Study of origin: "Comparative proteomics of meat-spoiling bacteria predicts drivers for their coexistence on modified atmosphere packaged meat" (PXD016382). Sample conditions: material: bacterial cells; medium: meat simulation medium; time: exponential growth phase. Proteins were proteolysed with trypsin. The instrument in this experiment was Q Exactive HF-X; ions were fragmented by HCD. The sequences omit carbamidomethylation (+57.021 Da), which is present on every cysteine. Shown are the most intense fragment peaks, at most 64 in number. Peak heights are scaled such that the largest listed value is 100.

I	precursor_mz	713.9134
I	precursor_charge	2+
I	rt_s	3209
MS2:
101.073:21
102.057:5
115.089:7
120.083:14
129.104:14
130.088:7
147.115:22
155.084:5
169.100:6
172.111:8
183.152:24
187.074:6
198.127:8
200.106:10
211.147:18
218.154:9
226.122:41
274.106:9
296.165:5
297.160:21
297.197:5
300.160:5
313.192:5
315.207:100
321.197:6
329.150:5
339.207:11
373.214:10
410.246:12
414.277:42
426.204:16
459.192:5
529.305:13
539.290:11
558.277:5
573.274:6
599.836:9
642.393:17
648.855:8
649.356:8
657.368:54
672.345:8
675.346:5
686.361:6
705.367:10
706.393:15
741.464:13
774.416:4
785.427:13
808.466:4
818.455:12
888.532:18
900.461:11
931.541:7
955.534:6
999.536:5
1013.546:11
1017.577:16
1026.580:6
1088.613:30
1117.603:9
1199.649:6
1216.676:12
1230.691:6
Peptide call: LPQAEFVIDVPAK - very strong
Modified residues: none
Elemental formula: C67H107N15O19
Calculated monoisotopic mass: 1425.7868 Da
Error: +17.8 ppm
Matched intensity: 81%
Cleavages seen: 12 of 12
Order taken from the database: none
Fragment assignments:
immonium Q: 101.073
immonium E: 102.057
immonium F: 120.083
y1-H2O+: 129.104
y1-NH3+: 130.088
y1+: 147.115
int. PA: 169.100
int. QA-CO: 172.111
a2+: 183.152
int. PQ-CO: 198.127
int. QA: 200.106
b2+: 211.147
y2+: 218.154
int. PQ: 226.122
int. PQA: 297.160
y3-H2O+: 297.197
y3+: 315.207
b3-H2O+: 321.197
int. QAE: 329.150
b3+: 339.207
b4+: 410.246
y4+: 414.277
int. PQAE: 426.204
y5+: 529.305
b5+: 539.290
int. PQAEF: 573.274
y11-H2O++: 599.836
y6+: 642.393
y12-NH3++: 648.855
y12-NH3++ 13C: 649.356
y12++: 657.368
int. PQAEFV: 672.345
b6+: 686.361
y7+: 741.464
b7+: 785.427
y8+: 888.532
b9+: 1013.546
y9+: 1017.577
y10+: 1088.613
y11-NH3+: 1199.649
y11+: 1216.676